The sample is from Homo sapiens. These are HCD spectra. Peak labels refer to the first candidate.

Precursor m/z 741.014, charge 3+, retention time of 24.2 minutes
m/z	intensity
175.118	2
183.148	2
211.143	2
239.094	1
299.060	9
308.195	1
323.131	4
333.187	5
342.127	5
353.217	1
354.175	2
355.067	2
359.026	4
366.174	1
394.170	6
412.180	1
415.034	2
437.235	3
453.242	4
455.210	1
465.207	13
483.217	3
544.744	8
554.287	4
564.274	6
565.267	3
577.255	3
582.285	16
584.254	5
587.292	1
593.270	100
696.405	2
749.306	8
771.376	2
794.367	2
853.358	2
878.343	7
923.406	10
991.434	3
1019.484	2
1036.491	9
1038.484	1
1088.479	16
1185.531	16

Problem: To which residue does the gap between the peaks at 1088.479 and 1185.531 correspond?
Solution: The match is proline (P): gap 97.052, residue mass 97.053.

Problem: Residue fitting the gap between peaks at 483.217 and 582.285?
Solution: Taking the difference yields 99.068, in agreement with valine (V), residue mass 99.068.

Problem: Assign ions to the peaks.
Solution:
175.118,y1 +R
333.187,y3 +AS
577.255,y5 +ED
749.306,y7 +GD
878.343,y8 +E
991.434,y9 +L
1088.479,y10 +P
544.744,y10(2+)
1185.531,y11 +P
593.270,y11(2+)
412.180,b4
483.217,b5 +A
582.285,b6 +V
794.367,b8 +PD
923.406,b9 +E
1036.491,b10 +I
323.131,b3-H2O
394.170,b4-H2O
465.207,b5-H2O
564.274,b6-H2O
554.287,a6
183.148,internal IP-CO
211.143,internal IP
308.195,internal IPP
342.127,internal PDE
354.175,internal PNAA
437.235,internal EIPP
453.242,internal PNAAV
455.210,internal PDEI

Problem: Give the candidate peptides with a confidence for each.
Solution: EPNAAVPDEIPPLEGDEDASR
ID confidence: almost certain

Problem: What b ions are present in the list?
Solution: b4, b5, b6, b8, b9 and b10.

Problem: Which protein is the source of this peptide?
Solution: Heat shock protein HSP 90-beta (HSP90AB1, P08238), residues 699 to 719.

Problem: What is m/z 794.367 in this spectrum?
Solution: The peak at m/z 794.367 is b8: the first 8 residues (EPNAAVPD), charge 1+.